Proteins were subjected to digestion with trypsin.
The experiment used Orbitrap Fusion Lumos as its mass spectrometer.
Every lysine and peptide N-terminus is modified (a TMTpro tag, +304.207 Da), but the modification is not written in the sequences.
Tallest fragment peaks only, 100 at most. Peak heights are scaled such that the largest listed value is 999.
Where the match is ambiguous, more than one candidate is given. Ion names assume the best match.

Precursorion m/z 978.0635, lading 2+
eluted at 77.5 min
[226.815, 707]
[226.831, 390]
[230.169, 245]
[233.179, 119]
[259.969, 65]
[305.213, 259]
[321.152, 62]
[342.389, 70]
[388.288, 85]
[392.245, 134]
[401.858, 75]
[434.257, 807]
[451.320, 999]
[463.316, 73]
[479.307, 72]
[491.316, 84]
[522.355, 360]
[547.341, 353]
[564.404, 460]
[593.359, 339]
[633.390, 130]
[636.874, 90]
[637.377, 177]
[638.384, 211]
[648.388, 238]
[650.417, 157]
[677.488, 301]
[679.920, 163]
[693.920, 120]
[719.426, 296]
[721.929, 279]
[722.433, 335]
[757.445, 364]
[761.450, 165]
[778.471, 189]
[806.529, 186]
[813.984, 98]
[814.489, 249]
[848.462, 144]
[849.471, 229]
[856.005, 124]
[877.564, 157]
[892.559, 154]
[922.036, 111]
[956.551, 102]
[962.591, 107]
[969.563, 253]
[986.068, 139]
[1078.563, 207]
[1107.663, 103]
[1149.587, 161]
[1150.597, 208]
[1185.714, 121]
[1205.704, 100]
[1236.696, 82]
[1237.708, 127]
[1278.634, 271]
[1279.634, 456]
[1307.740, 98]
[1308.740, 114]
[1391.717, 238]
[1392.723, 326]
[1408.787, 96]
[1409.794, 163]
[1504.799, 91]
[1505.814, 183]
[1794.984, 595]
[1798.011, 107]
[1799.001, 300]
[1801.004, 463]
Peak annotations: {"451.320": "y1 +K", "564.404": "y2 +L", "677.488": "y3 +L", "806.529": "y4 +E", "877.564": "y5 +A", "1107.663": "y7 +ET", "1236.696": "y8 +E", "1307.740": "y9 +A", "1408.787": "y10 +T", "761.450": "y11^2+ +I", "434.257": "b1 +E", "547.341": "b2 +I", "648.388": "b3 +T", "719.426": "b4 +A", "848.462": "b5 +E", "1078.563": "b7 +ET", "1149.587": "b8 +A", "1278.634": "b9 +E", "1391.717": "b10 +L", "1504.799": "b11 +L", "969.563": "parent-NH3^2+", "305.213": "intact tag", "1150.597": "b8 13C", "1308.740": "y9 13C", "1392.723": "b10 13C", "1409.794": "y10 13C"}
Proposed peptide: EITAEETAELLK
Chance of being right: 99%
Not ruled out: nothing close
Chemical formula: C74[13C]14H149N15[15N]4O29 | Matched intensity: 43% | Bond coverage: 10 of 11 | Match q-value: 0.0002 | Neutral mass: 1954.112 Da